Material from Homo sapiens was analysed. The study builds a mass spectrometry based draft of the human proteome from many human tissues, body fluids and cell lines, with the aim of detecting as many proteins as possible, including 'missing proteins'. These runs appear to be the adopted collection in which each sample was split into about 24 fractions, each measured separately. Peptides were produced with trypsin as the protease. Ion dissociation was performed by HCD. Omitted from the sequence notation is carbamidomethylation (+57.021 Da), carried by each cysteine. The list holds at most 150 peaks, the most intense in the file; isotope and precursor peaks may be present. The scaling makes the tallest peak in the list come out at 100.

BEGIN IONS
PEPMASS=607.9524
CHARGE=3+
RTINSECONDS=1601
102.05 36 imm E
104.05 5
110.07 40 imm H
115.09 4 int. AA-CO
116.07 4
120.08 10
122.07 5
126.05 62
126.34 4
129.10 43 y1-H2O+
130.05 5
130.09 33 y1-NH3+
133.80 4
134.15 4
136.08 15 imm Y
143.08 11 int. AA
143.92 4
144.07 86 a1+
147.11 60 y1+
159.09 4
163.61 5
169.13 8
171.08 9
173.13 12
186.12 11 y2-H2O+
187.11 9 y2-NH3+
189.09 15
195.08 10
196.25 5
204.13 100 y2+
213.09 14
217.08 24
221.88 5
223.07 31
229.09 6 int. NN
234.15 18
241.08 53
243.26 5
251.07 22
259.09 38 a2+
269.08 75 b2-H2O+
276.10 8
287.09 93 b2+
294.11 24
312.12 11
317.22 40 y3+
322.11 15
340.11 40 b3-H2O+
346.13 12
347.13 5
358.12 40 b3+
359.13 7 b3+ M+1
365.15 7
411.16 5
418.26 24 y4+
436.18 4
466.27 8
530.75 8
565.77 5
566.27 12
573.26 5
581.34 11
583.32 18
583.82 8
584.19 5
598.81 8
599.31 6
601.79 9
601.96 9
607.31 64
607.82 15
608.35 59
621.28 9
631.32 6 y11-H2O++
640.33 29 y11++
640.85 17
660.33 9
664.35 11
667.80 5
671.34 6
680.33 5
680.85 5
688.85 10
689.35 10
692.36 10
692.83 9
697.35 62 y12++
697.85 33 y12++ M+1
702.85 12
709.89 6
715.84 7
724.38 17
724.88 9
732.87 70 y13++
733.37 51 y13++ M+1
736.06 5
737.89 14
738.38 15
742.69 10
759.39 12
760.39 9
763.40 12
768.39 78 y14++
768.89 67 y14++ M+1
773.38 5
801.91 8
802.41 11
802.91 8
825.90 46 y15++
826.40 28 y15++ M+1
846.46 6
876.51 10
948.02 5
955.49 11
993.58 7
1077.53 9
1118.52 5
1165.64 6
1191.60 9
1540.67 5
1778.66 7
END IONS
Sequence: (+42.01)-EDAANNYARGHYTIGK, 99%
Theoretical neutral mass: 1820.8442 Da; Precursor mass error: -4.8 ppm; Cleavages seen: 9 of 15